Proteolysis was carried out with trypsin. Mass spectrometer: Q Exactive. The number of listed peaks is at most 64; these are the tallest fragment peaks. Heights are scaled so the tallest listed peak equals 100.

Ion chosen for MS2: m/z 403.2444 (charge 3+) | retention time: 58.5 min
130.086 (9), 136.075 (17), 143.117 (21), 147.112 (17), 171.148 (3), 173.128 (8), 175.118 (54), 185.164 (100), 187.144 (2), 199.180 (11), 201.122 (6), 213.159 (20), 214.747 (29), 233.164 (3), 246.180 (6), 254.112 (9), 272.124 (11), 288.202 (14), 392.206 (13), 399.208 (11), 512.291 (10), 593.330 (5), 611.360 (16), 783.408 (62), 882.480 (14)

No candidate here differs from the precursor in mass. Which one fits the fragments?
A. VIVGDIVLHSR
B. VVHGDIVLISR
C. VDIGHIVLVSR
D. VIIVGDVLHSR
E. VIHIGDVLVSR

D. Matched b and y ions stand at 5 for A, 1 for B, 1 for C, 8 for D and 2 for E.

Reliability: near certain, 99%
Marked peaks: 175.118 y1, 185.164 a2, 213.159 b2, 272.124 internal-VGD, 392.206 y7²⁺, 399.208 y3, 512.291 y4, 611.360 y5, 783.408 y7, 882.480 y8